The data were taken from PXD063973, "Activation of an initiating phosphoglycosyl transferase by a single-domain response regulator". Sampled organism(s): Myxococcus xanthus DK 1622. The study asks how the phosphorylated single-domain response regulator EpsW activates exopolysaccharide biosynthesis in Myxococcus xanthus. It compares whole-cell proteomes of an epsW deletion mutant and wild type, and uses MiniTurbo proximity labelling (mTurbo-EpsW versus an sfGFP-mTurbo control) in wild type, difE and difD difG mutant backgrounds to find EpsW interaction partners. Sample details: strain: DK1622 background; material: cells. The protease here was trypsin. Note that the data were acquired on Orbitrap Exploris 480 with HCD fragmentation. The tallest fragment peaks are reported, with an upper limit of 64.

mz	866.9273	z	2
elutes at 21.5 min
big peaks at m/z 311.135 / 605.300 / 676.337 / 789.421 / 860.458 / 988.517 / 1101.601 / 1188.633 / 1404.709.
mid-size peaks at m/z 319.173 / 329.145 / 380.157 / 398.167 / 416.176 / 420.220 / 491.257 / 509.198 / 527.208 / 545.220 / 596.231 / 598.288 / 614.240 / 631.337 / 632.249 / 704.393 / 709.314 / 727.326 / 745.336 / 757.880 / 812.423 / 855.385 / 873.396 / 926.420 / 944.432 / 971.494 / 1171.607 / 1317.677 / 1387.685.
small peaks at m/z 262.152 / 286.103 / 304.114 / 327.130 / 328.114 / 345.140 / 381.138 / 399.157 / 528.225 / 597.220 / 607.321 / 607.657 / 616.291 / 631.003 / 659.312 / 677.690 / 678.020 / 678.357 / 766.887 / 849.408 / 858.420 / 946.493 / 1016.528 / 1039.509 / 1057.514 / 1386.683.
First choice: EAQSESLQAIANATGSR
Estimated confidence: 99%
Formula: C69H117N23O29
Theoretical neutral mass: 1731.8388 Da
Error: +0.7 ppm
Bond coverage: 14 of 16
Precursor neutral mass: 1731.840 Da
Order not fixed by the main ion series: E1-A2, S16-R17
Labelled peaks:
y2 262.152
y3 319.173
y4 420.220
y5 491.257
y6 605.300
y7 676.337
y8 789.421
y9 860.458
y10 988.517
y11 1101.601
y12 1188.633
y13 1317.677
y14 1404.709
y15(2+) 766.887
b3 329.145
b4 416.176
b5 545.220
b6 632.249
b7 745.336
b8 873.396
b9 944.432
b10 1057.514
y7-NH3 659.312
y10-NH3 971.494
y12-NH3 1171.607
y14-NH3 1387.685
y15-H2O(2+) 757.880
b3-H2O 311.135
b4-H2O 398.167
b5-H2O 527.208
b6-H2O 614.240
b7-H2O 727.326
b8-H2O 855.385
b9-H2O 926.420
b10-H2O 1039.509
parent-NH3(2+) 858.420
int(SES-H2O) 286.103
int(SES) 304.114
int(QSE-H2O) 327.130
int(QSE) 345.140